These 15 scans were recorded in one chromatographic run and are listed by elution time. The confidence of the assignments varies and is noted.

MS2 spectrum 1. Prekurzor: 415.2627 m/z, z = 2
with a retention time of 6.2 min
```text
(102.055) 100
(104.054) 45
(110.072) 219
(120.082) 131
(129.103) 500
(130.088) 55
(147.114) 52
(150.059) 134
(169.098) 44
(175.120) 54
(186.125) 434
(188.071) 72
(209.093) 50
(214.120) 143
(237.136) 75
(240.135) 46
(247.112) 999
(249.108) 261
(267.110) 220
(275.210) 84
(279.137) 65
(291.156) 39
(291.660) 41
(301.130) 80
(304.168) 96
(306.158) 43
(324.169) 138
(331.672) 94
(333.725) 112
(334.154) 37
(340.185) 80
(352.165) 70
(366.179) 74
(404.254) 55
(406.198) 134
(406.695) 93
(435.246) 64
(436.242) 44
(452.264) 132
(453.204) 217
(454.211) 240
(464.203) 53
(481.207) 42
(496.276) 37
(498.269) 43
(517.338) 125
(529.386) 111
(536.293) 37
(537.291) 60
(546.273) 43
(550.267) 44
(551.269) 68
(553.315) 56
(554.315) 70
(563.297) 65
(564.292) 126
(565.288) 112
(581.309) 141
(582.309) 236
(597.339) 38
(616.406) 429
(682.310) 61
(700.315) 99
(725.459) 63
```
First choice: NVVLEKK (prob. 85%); alternatively other (prob. 15%)
Fragment ions: y1 = 147.114; y2 = 275.210; y3 = 404.254; y4 = 517.338; y5 = 616.406; b2 = 214.120; y1-H2O = 129.103; y1-NH3 = 130.088; a2 = 186.125; immonium E = 102.055

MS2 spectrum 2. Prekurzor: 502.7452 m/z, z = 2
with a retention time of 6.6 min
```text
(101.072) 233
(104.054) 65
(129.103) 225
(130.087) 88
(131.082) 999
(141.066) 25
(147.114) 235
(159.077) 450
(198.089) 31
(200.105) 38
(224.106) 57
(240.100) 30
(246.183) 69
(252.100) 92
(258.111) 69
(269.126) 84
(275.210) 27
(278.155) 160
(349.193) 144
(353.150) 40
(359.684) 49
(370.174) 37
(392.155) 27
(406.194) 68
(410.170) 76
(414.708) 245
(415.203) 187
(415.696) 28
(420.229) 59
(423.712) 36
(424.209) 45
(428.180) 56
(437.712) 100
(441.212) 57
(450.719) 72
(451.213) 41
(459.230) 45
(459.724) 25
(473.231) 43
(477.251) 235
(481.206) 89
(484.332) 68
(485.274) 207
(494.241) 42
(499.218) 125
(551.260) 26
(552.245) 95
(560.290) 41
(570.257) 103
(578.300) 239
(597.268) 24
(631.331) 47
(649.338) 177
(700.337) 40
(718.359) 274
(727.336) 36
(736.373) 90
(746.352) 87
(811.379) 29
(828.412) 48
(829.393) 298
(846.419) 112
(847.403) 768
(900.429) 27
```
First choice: SAQS(-h2o)ATGAAMK (prob. 85%); alternatively other (prob. 15%)
Fragment ions: y1 = 147.114; y2 = 278.155; y3 = 349.193; y4 = 420.229; y5 = 477.251; y6 = 578.300; y7 = 649.338; y8 = 718.359; y8 2+ = 359.684; y9 = 846.419; y9 2+ = 423.712; y10 2+ = 459.230; b2 = 159.077; b9 = 727.336; y1-H2O = 129.103; y1-NH3 = 130.087; y6-H2O = 560.290; y7-H2O = 631.331; y9-H2O = 828.412; y9-NH3 = 829.393; y9-H2O 2+ = 414.708; y9-NH3 2+ = 415.203; y10-NH3 = 900.429; y10-NH3 2+ = 450.719; b2-H2O = 141.066; b3-H2O = 269.126; b5-NH3 = 410.170; a2 = 131.082; internal QS(-h2o) = 198.089; internal AQ = 200.105; internal QS(-h2o)AT = 370.174; immonium Q = 101.072; immonium M = 104.054

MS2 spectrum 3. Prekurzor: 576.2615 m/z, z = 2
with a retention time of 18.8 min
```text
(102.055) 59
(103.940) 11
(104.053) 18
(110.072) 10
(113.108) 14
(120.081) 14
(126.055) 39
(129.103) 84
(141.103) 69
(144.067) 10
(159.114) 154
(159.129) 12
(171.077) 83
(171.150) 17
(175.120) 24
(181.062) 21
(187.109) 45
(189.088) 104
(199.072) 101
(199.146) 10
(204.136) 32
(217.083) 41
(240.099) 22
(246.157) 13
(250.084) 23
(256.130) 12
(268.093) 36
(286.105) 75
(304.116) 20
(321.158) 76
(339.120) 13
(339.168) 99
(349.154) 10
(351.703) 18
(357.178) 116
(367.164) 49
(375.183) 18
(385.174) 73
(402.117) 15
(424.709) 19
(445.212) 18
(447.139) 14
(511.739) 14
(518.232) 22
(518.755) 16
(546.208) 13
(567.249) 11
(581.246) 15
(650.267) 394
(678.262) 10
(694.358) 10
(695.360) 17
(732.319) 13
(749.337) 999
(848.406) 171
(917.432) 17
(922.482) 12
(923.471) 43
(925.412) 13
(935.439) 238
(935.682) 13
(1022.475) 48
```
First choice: ESSVEETEGGK (prob. 30%); alternatively other (prob. 70%)
Fragment ions: y2 = 204.136; y7 = 749.337; y8 = 848.406; y8 2+ = 424.709; y9 = 935.439; y10 = 1022.475; y10 2+ = 511.739; b2 = 217.083; b3 = 304.116; y1-H2O = 129.103; y2-NH3 = 187.109; y9-H2O = 917.432; b2-H2O = 199.072; b3-H2O = 286.105; b4-H2O = 385.174; a1 = 102.055; a2 = 189.088

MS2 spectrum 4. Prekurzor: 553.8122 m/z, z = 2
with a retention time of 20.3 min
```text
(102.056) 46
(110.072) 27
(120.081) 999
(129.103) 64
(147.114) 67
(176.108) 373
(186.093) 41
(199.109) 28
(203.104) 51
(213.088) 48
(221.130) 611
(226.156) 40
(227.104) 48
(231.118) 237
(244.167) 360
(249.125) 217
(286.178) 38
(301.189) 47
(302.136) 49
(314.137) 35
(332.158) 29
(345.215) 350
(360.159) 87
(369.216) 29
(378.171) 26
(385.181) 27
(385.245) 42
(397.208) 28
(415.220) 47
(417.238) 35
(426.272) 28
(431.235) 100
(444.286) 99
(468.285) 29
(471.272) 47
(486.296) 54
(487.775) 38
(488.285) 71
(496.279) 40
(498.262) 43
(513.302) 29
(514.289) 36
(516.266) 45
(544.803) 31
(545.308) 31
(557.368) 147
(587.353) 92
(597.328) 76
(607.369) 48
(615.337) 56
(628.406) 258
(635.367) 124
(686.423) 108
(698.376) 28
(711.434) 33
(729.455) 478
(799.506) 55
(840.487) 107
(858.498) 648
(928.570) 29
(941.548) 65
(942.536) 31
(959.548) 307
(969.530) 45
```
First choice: FTETALVTPK (prob. 99%)
Fragment ions: y1 = 147.114; y2 = 244.167; y3 = 345.215; y4 = 444.286; y5 = 557.368; y6 = 628.406; y7 = 729.455; y8 = 858.498; y9 = 959.548; b2 = 249.125; b3 = 378.171; y1-H2O = 129.103; y2-H2O = 226.156; y4-H2O = 426.272; y8-H2O = 840.487; y9-H2O 2+ = 471.272; b2-H2O = 231.118; b3-H2O = 360.159; a2 = 221.130; precursor-H2O 2+ = 544.803; internal TP = 199.109; internal TAL = 286.178; internal ETA = 302.136; internal TALV = 385.245; internal ETAL = 415.220; immonium E = 102.056; immonium F = 120.081; precursor-H2O 2+ iso1 = 545.308

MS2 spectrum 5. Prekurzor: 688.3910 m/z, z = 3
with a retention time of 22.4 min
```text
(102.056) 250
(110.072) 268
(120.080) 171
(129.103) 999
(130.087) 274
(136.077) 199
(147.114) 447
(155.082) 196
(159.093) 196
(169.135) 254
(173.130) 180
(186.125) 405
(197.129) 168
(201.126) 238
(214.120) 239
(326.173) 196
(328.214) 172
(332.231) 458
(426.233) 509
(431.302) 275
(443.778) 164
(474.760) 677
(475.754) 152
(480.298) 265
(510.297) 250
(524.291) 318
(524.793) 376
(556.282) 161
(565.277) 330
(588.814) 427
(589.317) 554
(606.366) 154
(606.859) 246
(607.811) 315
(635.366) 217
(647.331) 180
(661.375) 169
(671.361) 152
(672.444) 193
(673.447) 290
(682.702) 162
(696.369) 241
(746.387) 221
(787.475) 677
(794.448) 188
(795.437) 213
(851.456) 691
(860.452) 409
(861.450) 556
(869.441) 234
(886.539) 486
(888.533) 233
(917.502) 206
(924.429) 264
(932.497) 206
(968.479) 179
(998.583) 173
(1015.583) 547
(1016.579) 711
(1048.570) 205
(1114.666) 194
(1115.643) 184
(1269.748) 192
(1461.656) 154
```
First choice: KTIHGWAGPVEVDQIVGKK isolated at M+1 (prob. 99%)
Fragment ions: y1 = 147.114; y3 = 332.231; y4 = 431.302; y6 = 672.444; y7 = 787.475; y8 = 886.539; y8 2+ = 443.778; y9 = 1015.583; y10 = 1114.666; y11 2+ = 606.366; b4 = 480.298; b7 = 794.448; b8 = 851.456; b8 2+ = 426.233; b9 2+ = 474.760; b10 2+ = 524.291; b11 2+ = 588.814; y1-H2O = 129.103; y1-NH3 = 130.087; y6-NH3 2+ = 328.214; y13-H2O 2+ = 661.375; internal GP = 155.082; internal PV-CO = 169.135; internal GK = 186.125; internal PV = 197.129; internal PVE = 326.173; immonium E = 102.056; immonium H = 110.072; immonium W = 159.093; b10 2+ iso1 = 524.793; b11 2+ iso1 = 589.317; y6 iso1 = 673.447; y9 iso1 = 1016.579

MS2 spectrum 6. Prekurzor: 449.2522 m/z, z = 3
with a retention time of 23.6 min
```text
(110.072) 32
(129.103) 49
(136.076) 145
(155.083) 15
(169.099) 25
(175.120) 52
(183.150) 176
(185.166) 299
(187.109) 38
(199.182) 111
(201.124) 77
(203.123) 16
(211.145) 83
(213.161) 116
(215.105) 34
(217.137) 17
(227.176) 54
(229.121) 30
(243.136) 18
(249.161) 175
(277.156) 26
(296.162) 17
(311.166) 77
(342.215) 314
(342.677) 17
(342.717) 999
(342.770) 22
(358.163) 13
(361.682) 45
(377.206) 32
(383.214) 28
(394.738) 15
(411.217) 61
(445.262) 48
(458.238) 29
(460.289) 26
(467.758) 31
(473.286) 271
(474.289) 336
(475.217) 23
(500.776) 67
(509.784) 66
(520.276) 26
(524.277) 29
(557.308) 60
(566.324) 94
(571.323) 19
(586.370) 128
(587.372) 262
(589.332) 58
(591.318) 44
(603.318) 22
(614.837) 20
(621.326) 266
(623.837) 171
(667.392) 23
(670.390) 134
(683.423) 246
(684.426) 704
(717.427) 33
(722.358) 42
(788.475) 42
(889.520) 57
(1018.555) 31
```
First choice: VDIETAKEALTR (prob. 90%)
Fragment ions: y1 = 175.120; y4 = 460.289; y5 = 589.332; y6 = 717.427; y7 = 788.475; y7 2+ = 394.738; y8 = 889.520; y8 2+ = 445.262; y9 = 1018.555; y9 2+ = 509.784; y10 2+ = 566.324; y11 2+ = 623.837; b2 = 215.105; y5-H2O = 571.323; y9-H2O 2+ = 500.776; y11-H2O 2+ = 614.837; a2 = 187.109

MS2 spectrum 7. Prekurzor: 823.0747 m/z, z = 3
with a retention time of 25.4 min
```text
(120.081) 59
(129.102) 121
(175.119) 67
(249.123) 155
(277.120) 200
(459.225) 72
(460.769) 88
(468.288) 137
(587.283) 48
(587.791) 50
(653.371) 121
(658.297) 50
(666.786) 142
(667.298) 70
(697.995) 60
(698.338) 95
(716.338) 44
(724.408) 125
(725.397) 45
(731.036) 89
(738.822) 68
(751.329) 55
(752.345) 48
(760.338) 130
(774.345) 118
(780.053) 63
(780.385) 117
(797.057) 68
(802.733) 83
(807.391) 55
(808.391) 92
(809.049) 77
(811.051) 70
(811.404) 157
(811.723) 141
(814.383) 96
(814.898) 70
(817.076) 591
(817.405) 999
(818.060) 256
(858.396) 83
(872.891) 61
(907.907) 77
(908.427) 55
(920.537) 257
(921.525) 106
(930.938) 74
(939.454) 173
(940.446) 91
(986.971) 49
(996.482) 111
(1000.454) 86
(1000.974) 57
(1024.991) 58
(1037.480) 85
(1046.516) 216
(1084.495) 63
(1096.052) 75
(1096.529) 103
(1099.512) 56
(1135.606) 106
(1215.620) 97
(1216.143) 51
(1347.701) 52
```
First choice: EFVTLSYKNPDGSAPVAGQPVPR and a calcium ion in place of two protons (+37.947 Da), position not fixed by the fragments (prob. 90%)
Fragment ions: y1 = 175.119; y4 = 468.288; y6 = 653.371; y7 = 724.408; y9 = 920.537; y9 2+ = 460.769; y12 = 1135.606; y16 2+ = 814.383; y18 2+ = 939.454; y20 2+ = 1046.516; y21 2+ = 1096.052; y21 3+ = 731.036; y22 3+ = 780.053; b2 = 277.120; b11 2+ = 666.786; b13 2+ = 738.822; b14 2+ = 774.345; b17 2+ = 907.907; b19 2+ = 1000.454; y18-NH3 2+ = 930.938; y19-H2O 2+ = 986.971; b4-H2O = 459.225; a2 = 249.123; precursor-H2O 3+ = 817.076; precursor-NH3 3+ = 817.405; immonium F = 120.081; y22 3+ iso1 = 780.385

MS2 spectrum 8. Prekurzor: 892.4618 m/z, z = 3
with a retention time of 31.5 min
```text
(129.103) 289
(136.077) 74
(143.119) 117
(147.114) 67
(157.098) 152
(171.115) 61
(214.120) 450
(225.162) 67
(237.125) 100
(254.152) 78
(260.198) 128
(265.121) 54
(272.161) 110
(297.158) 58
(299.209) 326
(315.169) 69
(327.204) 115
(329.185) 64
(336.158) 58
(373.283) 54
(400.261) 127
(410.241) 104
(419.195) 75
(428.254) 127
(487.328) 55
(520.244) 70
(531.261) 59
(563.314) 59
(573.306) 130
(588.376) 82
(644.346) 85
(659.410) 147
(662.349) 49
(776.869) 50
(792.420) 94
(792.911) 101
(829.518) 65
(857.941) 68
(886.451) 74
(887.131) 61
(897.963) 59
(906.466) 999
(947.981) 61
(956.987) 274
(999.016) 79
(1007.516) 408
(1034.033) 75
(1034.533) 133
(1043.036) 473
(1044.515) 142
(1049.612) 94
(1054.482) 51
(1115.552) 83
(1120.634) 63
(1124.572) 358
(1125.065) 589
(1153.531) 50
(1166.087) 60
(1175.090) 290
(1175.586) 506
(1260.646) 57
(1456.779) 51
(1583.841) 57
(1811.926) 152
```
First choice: GVGLTYATTPMGADHT(-h2o)AGYAVATNILK (prob. 45%); alternatively GVGLTYATTPMGAD(-h2o)HTAGYAVATNILK (prob. 40%); alternatively other (prob. 15%)
Fragment ions for the first candidate: y1 = 147.114; y2 = 260.198; y3 = 373.283; y4 = 487.328; y5 = 588.376; y6 = 659.410; y8 = 829.518; y10 = 1049.612; y11 = 1120.634; y16 = 1583.841; y16 2+ = 792.420; y17 2+ = 857.941; y18 = 1811.926; y18 2+ = 906.466; y19 2+ = 956.987; y20 2+ = 1007.516; y21 2+ = 1043.036; y22 2+ = 1124.572; y23 2+ = 1175.090; b2 = 157.098; b3 = 214.120; b4 = 327.204; b5 = 428.254; b7 = 662.349; b22 2+ = 1044.515; y18-NH3 2+ = 897.963; y19-H2O 2+ = 947.981; y20-NH3 2+ = 999.016; y21-H2O 2+ = 1034.033; y21-NH3 2+ = 1034.533; y22-H2O 2+ = 1115.552; y23-H2O 2+ = 1166.087; b5-H2O = 410.241; b6-H2O = 573.306; b7-H2O = 644.346; a2 = 129.103; a4 = 299.209; a5 = 400.261; precursor-H2O 3+ = 886.451; internal GL-CO = 143.119; internal GL = 171.115; internal TY-CO = 237.125; internal GLT-H2O = 254.152; internal TY = 265.121; internal GLT = 272.161; internal TNI = 329.185; internal TYA = 336.158; immonium Y = 136.077; y22 2+ iso1 = 1125.065; y23 2+ iso1 = 1175.586

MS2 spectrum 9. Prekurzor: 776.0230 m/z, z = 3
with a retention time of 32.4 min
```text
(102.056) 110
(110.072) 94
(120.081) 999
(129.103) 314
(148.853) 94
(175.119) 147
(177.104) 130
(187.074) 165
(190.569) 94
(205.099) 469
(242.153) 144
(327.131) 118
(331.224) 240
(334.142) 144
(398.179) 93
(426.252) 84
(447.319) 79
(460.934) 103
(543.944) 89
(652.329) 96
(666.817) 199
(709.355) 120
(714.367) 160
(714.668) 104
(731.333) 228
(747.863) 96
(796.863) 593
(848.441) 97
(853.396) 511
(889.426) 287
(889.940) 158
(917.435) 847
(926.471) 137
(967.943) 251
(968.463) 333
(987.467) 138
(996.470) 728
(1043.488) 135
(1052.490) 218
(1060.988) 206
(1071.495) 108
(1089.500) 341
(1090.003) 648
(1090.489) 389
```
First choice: FGEGTGALMEAYSESVSYDRR isolated at M+1 (prob. 99%)
Fragment ions: y1 = 175.119; y2 = 331.224; y11 2+ = 666.817; y12 2+ = 731.333; y13 2+ = 796.863; y14 2+ = 853.396; y16 2+ = 917.435; y17 2+ = 967.943; y18 2+ = 996.470; y19 2+ = 1060.988; y20 2+ = 1089.500; b2 = 205.099; b3 = 334.142; y18-H2O 2+ = 987.467; y19-NH3 2+ = 1052.490; a2 = 177.104; internal GE = 187.074; internal GAL = 242.153; immonium E = 102.056; immonium F = 120.081; y20 2+ iso1 = 1090.003

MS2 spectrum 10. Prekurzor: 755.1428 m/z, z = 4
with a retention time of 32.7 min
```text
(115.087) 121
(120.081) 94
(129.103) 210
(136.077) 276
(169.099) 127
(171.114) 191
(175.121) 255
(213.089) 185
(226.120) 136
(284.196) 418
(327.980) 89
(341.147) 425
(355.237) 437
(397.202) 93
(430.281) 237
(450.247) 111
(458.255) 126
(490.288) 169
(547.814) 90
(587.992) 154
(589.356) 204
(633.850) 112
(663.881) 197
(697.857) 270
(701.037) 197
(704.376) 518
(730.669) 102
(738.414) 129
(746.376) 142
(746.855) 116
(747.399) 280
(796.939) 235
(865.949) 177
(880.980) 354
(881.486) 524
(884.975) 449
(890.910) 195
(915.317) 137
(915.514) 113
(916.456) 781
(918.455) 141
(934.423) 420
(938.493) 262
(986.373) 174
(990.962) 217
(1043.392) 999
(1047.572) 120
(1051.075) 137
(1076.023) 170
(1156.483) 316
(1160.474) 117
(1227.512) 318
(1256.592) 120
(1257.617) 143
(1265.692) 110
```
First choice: RGYLVDPDPQDPAVVEAFQNGAVKGFAR isolated at M+1 (prob. 90%)
Fragment ions: y1 = 175.121; y4 = 450.247; y10 = 1047.572; y12 = 1265.692; y13 2+ = 697.857; y14 2+ = 747.399; y15 2+ = 796.939; y17 2+ = 880.980; y18 2+ = 938.493; y20 3+ = 701.037; b5 = 589.356; b6 = 704.376; b8 = 916.456; b11 = 1256.592; internal DPQ = 341.147; immonium F = 120.081; immonium Y = 136.077; y17 2+ iso1 = 881.486

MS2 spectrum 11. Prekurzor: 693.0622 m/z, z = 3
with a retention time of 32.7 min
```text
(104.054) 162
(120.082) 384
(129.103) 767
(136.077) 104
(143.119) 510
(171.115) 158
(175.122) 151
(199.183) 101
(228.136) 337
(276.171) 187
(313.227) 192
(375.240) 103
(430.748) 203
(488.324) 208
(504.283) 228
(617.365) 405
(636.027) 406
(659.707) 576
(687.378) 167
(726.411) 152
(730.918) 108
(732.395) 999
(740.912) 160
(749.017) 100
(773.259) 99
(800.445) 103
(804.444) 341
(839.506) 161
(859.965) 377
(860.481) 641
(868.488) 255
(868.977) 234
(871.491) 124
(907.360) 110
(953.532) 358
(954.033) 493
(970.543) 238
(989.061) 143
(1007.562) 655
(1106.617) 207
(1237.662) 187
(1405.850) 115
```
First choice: VAGIQKEIMVFKDEIVTR isolated at M+1 (prob. 99%)
Fragment ions: y1 = 175.122; y2 = 276.171; y3 = 375.240; y4 = 488.324; y5 = 617.365; y6 = 732.395; y7 = 860.481; y7 2+ = 430.748; y8 = 1007.562; y8 2+ = 504.283; y9 = 1106.617; y10 = 1237.662; y13 2+ = 804.444; y14 2+ = 868.488; y16 2+ = 953.532; y16 3+ = 636.027; y17 2+ = 989.061; y17 3+ = 659.707; b2 = 171.115; b3 = 228.136; b7 = 726.411; b8 = 839.506; b9 = 970.543; y14-NH3 2+ = 859.965; a2 = 143.119; immonium M = 104.054; immonium F = 120.082; y16 2+ iso1 = 954.033

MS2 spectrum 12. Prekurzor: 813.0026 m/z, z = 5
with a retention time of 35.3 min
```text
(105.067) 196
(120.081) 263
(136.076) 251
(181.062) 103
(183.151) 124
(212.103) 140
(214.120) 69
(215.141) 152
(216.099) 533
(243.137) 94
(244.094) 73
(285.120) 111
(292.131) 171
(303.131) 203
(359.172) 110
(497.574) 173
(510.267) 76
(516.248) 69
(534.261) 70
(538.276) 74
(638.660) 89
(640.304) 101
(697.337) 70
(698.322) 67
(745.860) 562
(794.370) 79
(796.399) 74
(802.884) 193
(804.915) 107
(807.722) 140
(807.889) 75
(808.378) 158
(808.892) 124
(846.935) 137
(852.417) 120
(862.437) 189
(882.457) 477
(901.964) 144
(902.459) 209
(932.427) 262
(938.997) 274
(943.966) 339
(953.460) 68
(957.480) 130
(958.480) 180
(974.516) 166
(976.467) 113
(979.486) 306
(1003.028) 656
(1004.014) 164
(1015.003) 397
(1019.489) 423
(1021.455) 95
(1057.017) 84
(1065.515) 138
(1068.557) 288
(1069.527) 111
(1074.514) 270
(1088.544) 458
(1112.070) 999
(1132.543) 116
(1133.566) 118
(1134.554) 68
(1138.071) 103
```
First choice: EIYQLWHTFKDNVGISTDPIVNPNFISPHNFMMR (prob. 40%); alternatively other (prob. 60%)
Fragment ions: y5 = 698.322; y7 = 932.427; y9 = 1132.543; y10 2+ = 640.304; y11 2+ = 697.337; y12 2+ = 745.860; y12 3+ = 497.574; y13 2+ = 802.884; y14 2+ = 852.417; y16 2+ = 957.480; y16 3+ = 638.660; y17 2+ = 1015.003; y18 2+ = 1065.515; y21 3+ = 796.399; b2 = 243.137; b4 = 534.261; b18 2+ = 1074.514; y13-NH3 2+ = 794.370; y18-NH3 2+ = 1057.017; b4-H2O = 516.248; b7-NH3 = 953.460; a2 = 215.141; internal PNF = 359.172; immonium F = 120.081; immonium Y = 136.076

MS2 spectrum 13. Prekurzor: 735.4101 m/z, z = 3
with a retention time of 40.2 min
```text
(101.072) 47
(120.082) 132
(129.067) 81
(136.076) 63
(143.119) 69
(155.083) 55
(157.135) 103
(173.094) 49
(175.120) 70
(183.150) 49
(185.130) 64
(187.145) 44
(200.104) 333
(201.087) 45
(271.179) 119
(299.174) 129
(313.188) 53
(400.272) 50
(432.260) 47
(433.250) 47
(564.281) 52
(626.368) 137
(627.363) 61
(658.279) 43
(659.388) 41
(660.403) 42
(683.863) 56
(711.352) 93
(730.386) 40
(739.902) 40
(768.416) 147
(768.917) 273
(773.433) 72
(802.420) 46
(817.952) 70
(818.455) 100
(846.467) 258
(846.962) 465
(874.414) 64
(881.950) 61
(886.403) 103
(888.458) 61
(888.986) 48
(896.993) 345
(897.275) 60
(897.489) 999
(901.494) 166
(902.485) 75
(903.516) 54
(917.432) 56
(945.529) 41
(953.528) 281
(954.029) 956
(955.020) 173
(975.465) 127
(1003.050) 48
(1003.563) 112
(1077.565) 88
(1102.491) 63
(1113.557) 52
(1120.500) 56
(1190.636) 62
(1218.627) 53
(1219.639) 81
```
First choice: GAAVLTGVGISEILGANGAVTGVR and a sodium ion in place of a proton (+21.982 Da), position not fixed by the fragments (prob. 90%)
Fragment ions: y1 = 175.120; y4 = 432.260; y7 = 659.388; y8 = 773.433; y10 = 901.494; y15 2+ = 739.902; y16 2+ = 768.416; y17 2+ = 817.952; y18 2+ = 846.467; y19 2+ = 896.993; y20 2+ = 953.528; b2 = 129.067; b3 = 200.104; b4 = 299.174; b12 = 1077.565; a2 = 101.072; a4 = 271.179; y17 2+ iso1 = 818.455; y18 2+ iso1 = 846.962

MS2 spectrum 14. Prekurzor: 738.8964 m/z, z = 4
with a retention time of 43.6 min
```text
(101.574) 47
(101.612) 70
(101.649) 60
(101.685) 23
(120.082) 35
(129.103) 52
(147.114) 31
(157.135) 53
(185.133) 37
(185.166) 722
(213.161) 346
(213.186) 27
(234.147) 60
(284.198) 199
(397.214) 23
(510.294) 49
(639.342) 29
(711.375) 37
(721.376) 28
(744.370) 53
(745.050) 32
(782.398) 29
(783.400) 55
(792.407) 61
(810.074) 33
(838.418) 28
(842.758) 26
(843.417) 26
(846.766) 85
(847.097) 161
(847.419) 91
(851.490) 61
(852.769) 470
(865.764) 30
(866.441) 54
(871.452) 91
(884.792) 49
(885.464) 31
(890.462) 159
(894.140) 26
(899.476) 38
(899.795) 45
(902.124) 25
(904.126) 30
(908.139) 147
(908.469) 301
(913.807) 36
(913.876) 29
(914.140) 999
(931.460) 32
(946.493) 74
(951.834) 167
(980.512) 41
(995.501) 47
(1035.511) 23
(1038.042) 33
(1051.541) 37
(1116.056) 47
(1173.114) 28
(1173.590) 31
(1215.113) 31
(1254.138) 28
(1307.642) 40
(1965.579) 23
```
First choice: VIALPTREDVQFPINEQLIVELYSK with a calcium ion in place of two protons (+37.947 Da) (unlocalised) (prob. 40%); alternatively other (prob. 60%)
Fragment ions: y1 = 147.114; y2 = 234.147; y3 = 397.214; y4 = 510.294; y5 = 639.342; y7 = 851.490; y13 2+ = 792.407; y21 3+ = 852.769; y22 3+ = 890.462; y23 3+ = 914.140; y24 3+ = 951.834; b2 = 213.161; b3 = 284.198; b18 2+ = 1051.541; y1-H2O = 129.103; y6-NH3 = 721.376; y13-H2O 2+ = 783.400; a2 = 185.166; immonium F = 120.082

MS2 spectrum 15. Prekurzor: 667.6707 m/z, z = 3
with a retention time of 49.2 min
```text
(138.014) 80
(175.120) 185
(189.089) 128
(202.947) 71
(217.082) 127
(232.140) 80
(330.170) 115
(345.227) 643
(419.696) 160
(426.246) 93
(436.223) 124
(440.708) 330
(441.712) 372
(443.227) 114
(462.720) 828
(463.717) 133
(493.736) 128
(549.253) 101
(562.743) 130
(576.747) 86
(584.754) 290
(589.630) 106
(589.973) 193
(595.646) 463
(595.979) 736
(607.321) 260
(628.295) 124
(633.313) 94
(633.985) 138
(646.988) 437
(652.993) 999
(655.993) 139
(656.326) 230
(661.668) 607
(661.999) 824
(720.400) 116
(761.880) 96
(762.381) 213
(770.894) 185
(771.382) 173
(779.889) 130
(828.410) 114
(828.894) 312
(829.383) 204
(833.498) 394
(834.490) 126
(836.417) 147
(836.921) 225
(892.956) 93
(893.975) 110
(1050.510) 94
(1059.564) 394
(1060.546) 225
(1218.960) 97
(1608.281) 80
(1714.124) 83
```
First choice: TDLMGLVREDLIFDLGR with a potassium ion in place of a proton (+37.956 Da) (unlocalised) (prob. 90%)
Fragment ions: y1 = 175.120; y2 = 232.140; y3 = 345.227; y5 = 607.321; y6 = 720.400; y7 = 833.498; y8 2+ = 493.736; y13 2+ = 770.894; y14 2+ = 836.417; y15 2+ = 892.956; y15 3+ = 595.646; y16 3+ = 633.985; b2 = 217.082; b3 = 330.170; b10 2+ = 584.754; b13 2+ = 771.382; b14 2+ = 828.894; y4-NH3 = 443.227; y9-H2O 2+ = 549.253; y13-H2O 2+ = 761.880; b13-H2O 2+ = 762.381; a2 = 189.089; precursor-H2O 3+ = 661.668; precursor-NH3 3+ = 661.999; y15 3+ iso1 = 595.979; y14 2+ iso1 = 836.921

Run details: Sample details: material: cells; genotype: wild type; treatment: electron donor: ethanol; dose: 20 mM; medium: sulfate basal medium with cobalt and vitamin B12; time: mid-exponential phase. Proteolytic enzyme: trypsin. Which instrument and fragmentation? Orbitrap Exploris 480 and HCD.